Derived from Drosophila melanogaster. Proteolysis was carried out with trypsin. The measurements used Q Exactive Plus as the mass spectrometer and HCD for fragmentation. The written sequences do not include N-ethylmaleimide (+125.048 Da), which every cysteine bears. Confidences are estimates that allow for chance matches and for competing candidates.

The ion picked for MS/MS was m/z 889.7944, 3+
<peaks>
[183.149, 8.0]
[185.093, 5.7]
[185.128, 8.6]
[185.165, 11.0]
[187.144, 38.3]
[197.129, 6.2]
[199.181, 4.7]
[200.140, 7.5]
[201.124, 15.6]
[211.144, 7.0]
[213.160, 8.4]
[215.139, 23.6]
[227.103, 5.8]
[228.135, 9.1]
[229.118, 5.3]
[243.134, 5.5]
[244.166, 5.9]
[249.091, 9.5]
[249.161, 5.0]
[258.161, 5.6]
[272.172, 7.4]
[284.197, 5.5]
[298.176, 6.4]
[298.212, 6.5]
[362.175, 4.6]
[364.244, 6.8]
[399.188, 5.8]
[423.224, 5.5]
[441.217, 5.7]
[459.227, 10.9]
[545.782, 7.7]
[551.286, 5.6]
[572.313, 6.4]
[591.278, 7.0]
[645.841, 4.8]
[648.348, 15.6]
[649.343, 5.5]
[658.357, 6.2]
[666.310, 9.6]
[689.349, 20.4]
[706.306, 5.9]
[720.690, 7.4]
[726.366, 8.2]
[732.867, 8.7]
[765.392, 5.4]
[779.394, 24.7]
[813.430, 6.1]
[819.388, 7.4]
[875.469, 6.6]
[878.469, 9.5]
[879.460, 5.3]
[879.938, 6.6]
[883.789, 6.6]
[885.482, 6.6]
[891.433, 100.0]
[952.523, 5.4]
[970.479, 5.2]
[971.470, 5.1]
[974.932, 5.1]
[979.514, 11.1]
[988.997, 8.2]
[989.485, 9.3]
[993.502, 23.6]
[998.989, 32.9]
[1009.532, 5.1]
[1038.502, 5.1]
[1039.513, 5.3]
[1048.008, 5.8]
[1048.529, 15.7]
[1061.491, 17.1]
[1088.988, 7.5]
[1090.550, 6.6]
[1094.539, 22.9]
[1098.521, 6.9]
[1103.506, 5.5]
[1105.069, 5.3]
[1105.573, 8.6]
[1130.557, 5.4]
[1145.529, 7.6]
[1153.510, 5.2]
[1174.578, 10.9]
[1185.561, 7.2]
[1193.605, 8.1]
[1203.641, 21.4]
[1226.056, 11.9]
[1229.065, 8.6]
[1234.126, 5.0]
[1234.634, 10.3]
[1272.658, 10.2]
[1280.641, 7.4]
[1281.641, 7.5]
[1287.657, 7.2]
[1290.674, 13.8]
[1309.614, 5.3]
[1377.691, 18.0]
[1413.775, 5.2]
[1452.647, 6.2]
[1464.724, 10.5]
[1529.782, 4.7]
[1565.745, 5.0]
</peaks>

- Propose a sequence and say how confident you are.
  VTGGIEAHVEPISPSVDTVIDQFEK
Chance of being right: 99%

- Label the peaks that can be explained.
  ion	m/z
b2	201.12
internal GGI	228.14
internal PIS	298.18
internal PSVD	399.19
y3	423.22
b11 2+	545.78
y4	551.29
b13 2+	645.84
y5	666.31
y12 2+	689.35
y13 2+	732.87
b8	765.39
y6	779.39
y7	878.47
parent-H2O 3+	883.79
y8	979.51
b10	993.50
b11	1090.55
y9	1094.54
y10	1193.61
b12	1203.64
y23 2+	1234.13
y23 2+ isotope	1234.63
b13-H2O	1272.66
y11	1280.64
y11 isotope	1281.64
b13	1290.67
y12	1377.69
y13	1464.72

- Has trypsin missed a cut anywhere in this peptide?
  The peptide contains none.

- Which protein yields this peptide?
  LD41948p (CG5100, Q9VPD7), residues 638 to 662; number of other genes with the same peptide: 1.